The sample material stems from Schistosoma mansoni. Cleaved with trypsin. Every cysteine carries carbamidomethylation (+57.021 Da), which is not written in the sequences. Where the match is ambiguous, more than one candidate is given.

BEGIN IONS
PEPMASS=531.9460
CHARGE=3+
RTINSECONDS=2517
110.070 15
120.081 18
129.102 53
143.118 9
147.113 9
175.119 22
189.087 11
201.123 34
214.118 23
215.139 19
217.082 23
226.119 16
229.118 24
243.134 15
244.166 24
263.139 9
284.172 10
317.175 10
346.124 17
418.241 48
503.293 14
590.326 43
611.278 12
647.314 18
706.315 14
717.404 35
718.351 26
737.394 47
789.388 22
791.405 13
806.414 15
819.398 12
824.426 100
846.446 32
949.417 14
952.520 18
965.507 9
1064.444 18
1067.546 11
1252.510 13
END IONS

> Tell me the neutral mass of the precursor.
Using (m/z − 1.00728) × 3, the mass is 1592.816 Da.

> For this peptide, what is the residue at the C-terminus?
R = arginine.

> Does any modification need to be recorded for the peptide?
No modifications to list.

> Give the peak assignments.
{"y1 +R": 175.119, "y4 +SQL": 503.293, "y5 +S": 590.326, "y6 +F": 737.394, "y7 +S": 824.426, "y8 +K": 952.520, "y9 +D": 1067.546, "b3 +GGV": 214.118, "y7-H2O": 806.414, "Imm-F": 120.081}

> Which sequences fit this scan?
1. GGVLEADKSFSSQLR: confident, 99%
Likely co-fragmented peptide: VEIGMDCAASEFHK [z=3] - y1 147.113, b2 229.118, y2 284.172, y5 647.314, y6 718.351, y7 789.388, y8 949.417, y9 1064.444, y11 1252.510